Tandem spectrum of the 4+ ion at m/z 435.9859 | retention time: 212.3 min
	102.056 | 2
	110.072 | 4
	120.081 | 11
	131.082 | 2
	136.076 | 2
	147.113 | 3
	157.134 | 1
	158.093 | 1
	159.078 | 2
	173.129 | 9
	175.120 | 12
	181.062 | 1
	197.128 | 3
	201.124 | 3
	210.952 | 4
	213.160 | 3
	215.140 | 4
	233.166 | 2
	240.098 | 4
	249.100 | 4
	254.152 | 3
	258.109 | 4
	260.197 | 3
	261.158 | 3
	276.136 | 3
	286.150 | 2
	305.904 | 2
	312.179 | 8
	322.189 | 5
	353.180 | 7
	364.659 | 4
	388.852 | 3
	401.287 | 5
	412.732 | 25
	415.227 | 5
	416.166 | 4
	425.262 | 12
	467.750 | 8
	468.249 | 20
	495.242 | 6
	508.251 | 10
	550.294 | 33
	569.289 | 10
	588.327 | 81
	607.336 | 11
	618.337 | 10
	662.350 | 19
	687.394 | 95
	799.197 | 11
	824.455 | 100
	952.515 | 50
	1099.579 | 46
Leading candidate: ASIEQLFQHVYLHR
Confidence: very high
Could also be: none
Formula: C80H121N23O21
Precursor mass error: +2.2 ppm
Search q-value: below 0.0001
Protein match: Uncharacterized protein (BN1205_099630, A0A125YH13)
Precursor neutral mass: 1739.914 Da
Assignments:
	102.056 | 2 Imm-E
	110.072 | 4 Imm-H
	120.081 | 11 Imm-F
	131.082 | 2 a2
	136.076 | 2 Imm-Y
	147.113 | 3 ?
	157.134 | 1 ?
	158.093 | 1 y1-NH3
	159.078 | 2 b2
	173.129 | 9 SI-CO internal
	175.120 | 12 y1
	181.062 | 1 ?
	197.128 | 3 ?
	201.124 | 3 SI internal
	210.952 | 4 ?
	213.160 | 3 ?
	215.140 | 4 ?
	233.166 | 2 LF-CO internal
	240.098 | 4 EQ-H2O internal
	249.100 | 4 ?
	254.152 | 3 b3-H2O
	258.109 | 4 EQ internal
	260.197 | 3 ?
	261.158 | 3 LF internal
	276.136 | 3 FQ internal
	286.150 | 2 y4-NH3²⁺
	305.904 | 2 ?
	312.179 | 8 y2
	322.189 | 5 ?
	353.180 | 7 ?
	364.659 | 4 ?
	388.852 | 3 ?
	401.287 | 5 ?
	412.732 | 25 y6²⁺
	415.227 | 5 ?
	416.166 | 4 ?
	425.262 | 12 y3
	467.750 | 8 ?
	468.249 | 20 y7-NH3²⁺
	495.242 | 6 ?
	508.251 | 10 ?
	550.294 | 33 y8²⁺
	569.289 | 10 ?
	588.327 | 81 y4
	607.336 | 11 ?
	618.337 | 10 ?
	662.350 | 19 y10-NH3²⁺
	687.394 | 95 y5
	799.197 | 11 ?
	824.455 | 100 y6
	952.515 | 50 y7
	1099.579 | 46 y8

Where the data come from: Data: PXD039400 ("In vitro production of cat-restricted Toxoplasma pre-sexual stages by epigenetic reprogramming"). The study's record names Homo sapiens and Toxoplasma gondii RH. Conditions of this sample: strain: RH AP2XII-1 mAID / AP2XI-2 mAID; material: infected human foreskin fibroblast cells; genotype: AP2XII-1 and AP2XI-2 conditional double knockdown (auxin-inducible degron); treatment: indole-3-acetic acid (AP2 depletion); time: 48 h; medium: DMEM with 10% fetal bovine serum. Protein digestion was performed with trypsin. Run on Q Exactive HF.